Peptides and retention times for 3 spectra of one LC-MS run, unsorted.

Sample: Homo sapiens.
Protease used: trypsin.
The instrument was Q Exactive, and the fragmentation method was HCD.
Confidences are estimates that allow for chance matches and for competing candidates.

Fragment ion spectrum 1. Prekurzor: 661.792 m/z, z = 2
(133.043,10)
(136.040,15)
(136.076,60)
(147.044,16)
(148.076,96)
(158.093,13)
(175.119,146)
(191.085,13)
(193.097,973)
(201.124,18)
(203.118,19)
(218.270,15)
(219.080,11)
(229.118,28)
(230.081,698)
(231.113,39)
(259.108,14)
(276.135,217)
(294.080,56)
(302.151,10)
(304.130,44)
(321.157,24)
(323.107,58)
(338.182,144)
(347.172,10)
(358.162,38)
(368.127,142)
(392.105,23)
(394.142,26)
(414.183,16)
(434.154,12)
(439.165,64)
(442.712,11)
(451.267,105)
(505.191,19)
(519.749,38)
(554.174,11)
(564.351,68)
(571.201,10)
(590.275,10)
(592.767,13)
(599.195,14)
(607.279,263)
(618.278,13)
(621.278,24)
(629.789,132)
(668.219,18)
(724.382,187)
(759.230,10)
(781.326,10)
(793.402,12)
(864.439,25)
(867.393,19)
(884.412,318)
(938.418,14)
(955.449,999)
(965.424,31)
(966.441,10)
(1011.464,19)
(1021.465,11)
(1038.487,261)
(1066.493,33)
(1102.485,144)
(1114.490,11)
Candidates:
1. (+57.02)-YM(+15.99)AC(+57.02)C(+57.02)LLYR	probable
Annotated peaks:
(133.043,10) (immonium C(cam))
(136.040,15) (none)
(136.076,60) (immonium Y)
(147.044,16) (none)
(148.076,96) (none)
(158.093,13) (y1-17)
(175.119,146) (y1)
(191.085,13) (int M(+15.99)A-28)
(193.097,973) (a1)
(201.124,18) (none)
(203.118,19) (none)
(218.270,15) (none)
(219.080,11) (int M(+15.99)A)
(229.118,28) (none)
(230.081,698) (none)
(231.113,39) (none)
(259.108,14) (none)
(276.135,217) (none)
(294.080,56) (none)
(302.151,10) (none)
(304.130,44) (b2-64)
(321.157,24) (y2-17)
(323.107,58) (none)
(338.182,144) (y2)
(347.172,10) (none)
(358.162,38) (none)
(368.127,142) (b2)
(392.105,23) (int AC(+57.02)C(+57.02))
(394.142,26) (none)
(414.183,16) (none)
(434.154,12) (int C(+57.02)C(+57.02)L)
(439.165,64) (b3)
(442.712,11) (y6^2)
(451.267,105) (y3)
(505.191,19) (int AC(+57.02)C(+57.02)L)
(519.749,38) (none)
(554.174,11) (none)
(564.351,68) (y4)
(571.201,10) (a4)
(590.275,10) (none)
(592.767,13) (none)
(599.195,14) (b4)
(607.279,263) (none)
(618.278,13) (none)
(621.278,24) (none)
(629.789,132) (precursor-64^2)
(668.219,18) (none)
(724.382,187) (y5)
(759.230,10) (b5)
(781.326,10) (none)
(793.402,12) (none)
(864.439,25) (none)
(867.393,19) (y6-17)
(884.412,318) (y6)
(938.418,14) (y7-17)
(955.449,999) (y7)
(965.424,31) (none)
(966.441,10) (none)
(1011.464,19) (none)
(1021.465,11) (none)
(1038.487,261) (y8-64)
(1066.493,33) (none)
(1102.485,144) (y8)
(1114.490,11) (none)
RT (min): 42.2

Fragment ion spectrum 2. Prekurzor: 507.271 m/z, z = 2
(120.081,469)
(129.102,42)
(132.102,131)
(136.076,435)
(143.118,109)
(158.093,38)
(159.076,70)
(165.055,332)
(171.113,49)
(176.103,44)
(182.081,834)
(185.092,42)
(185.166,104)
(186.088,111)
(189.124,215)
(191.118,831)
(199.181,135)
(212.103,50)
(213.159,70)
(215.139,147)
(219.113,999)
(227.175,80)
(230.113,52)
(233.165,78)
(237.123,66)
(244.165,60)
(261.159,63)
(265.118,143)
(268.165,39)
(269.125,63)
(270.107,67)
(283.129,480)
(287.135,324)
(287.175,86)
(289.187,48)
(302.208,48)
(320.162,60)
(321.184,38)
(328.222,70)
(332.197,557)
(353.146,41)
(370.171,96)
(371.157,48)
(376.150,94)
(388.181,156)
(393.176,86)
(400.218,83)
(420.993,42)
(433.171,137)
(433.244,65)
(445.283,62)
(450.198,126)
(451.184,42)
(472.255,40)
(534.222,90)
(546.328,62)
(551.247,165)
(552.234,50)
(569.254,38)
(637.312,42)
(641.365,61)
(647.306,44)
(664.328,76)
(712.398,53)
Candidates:
1. AFIITGQTY	confident
Annotated peaks:
(120.081,469) (immonium F)
(129.102,42) (none)
(132.102,131) (none)
(136.076,435) (immonium Y)
(143.118,109) (none)
(158.093,38) (int GQ-28)
(159.076,70) (int TG)
(165.055,332) (none)
(171.113,49) (none)
(176.103,44) (none)
(182.081,834) (y1)
(185.092,42) (none)
(185.166,104) (none)
(186.088,111) (int GQ)
(189.124,215) (none)
(191.118,831) (a2)
(199.181,135) (int II-28)
(212.103,50) (int QT-18)
(213.159,70) (none)
(215.139,147) (int IT)
(219.113,999) (b2)
(227.175,80) (int II)
(230.113,52) (int QT)
(233.165,78) (int FI-28)
(237.123,66) (none)
(244.165,60) (none)
(261.159,63) (int FI)
(265.118,143) (y2-18)
(268.165,39) (none)
(269.125,63) (int TGQ-18)
(270.107,67) (none)
(283.129,480) (y2)
(287.135,324) (int TGQ)
(287.175,86) (none)
(289.187,48) (none)
(302.208,48) (none)
(320.162,60) (none)
(321.184,38) (none)
(328.222,70) (int IIT)
(332.197,557) (b3)
(353.146,41) (none)
(370.171,96) (none)
(371.157,48) (none)
(376.150,94) (none)
(388.181,156) (int TGQT)
(393.176,86) (y3-18)
(400.218,83) (int ITGQ)
(420.993,42) (none)
(433.171,137) (none)
(433.244,65) (none)
(445.283,62) (b4)
(450.198,126) (y4-18)
(451.184,42) (y4-17)
(472.255,40) (none)
(534.222,90) (none)
(546.328,62) (b5)
(551.247,165) (y5-18)
(552.234,50) (y5-17)
(569.254,38) (y5)
(637.312,42) (none)
(641.365,61) (none)
(647.306,44) (none)
(664.328,76) (y6-18)
(712.398,53) (none)
RT (min): 56.1

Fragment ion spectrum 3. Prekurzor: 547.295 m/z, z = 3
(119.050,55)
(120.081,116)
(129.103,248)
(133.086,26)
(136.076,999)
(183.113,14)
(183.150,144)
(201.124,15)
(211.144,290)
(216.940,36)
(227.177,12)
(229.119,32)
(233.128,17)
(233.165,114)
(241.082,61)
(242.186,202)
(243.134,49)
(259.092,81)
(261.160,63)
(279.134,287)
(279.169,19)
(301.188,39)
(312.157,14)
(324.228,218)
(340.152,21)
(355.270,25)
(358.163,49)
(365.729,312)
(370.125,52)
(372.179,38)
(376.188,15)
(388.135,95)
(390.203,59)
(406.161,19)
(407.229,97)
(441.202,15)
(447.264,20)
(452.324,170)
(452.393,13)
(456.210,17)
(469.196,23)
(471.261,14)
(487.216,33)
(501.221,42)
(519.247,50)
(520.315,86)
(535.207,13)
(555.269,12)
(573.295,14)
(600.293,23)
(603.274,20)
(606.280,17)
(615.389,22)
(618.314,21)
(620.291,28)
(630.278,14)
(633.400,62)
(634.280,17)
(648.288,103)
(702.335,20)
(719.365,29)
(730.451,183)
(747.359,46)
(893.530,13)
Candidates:
1. FLEEEVYPLLKPY	confident
Annotated peaks:
(119.050,55) (none)
(120.081,116) (immonium F)
(129.103,248) (none)
(133.086,26) (none)
(136.076,999) (immonium Y)
(183.113,14) (none)
(183.150,144) (int PL-28)
(201.124,15) (int EV-28)
(211.144,290) (int PL)
(216.940,36) (none)
(227.177,12) (int LL)
(229.119,32) (int EV)
(233.128,17) (none)
(233.165,114) (a2)
(241.082,61) (int EE-18)
(242.186,202) (int LK)
(243.134,49) (int LE)
(259.092,81) (int EE)
(261.160,63) (b2)
(279.134,287) (y2)
(279.169,19) (none)
(301.188,39) (none)
(312.157,14) (none)
(324.228,218) (int PLL)
(340.152,21) (int EEV-18)
(355.270,25) (int LLK)
(358.163,49) (int EEV)
(365.729,312) (y6^2)
(370.125,52) (int EEE-18)
(372.179,38) (int LEE)
(376.188,15) (none)
(388.135,95) (int EEE)
(390.203,59) (b3)
(406.161,19) (none)
(407.229,97) (y3)
(441.202,15) (none)
(447.264,20) (y7^2)
(452.324,170) (int PLLK)
(452.393,13) (none)
(456.210,17) (none)
(469.196,23) (none)
(471.261,14) (none)
(487.216,33) (none)
(501.221,42) (int LEEE)
(519.247,50) (b4)
(520.315,86) (y4)
(535.207,13) (none)
(555.269,12) (none)
(573.295,14) (none)
(600.293,23) (none)
(603.274,20) (none)
(606.280,17) (none)
(615.389,22) (none)
(618.314,21) (none)
(620.291,28) (a5)
(630.278,14) (b5-18)
(633.400,62) (y5)
(634.280,17) (none)
(648.288,103) (b5)
(702.335,20) (none)
(719.365,29) (a6)
(730.451,183) (y6)
(747.359,46) (b6)
(893.530,13) (none)
RT (min): 57.8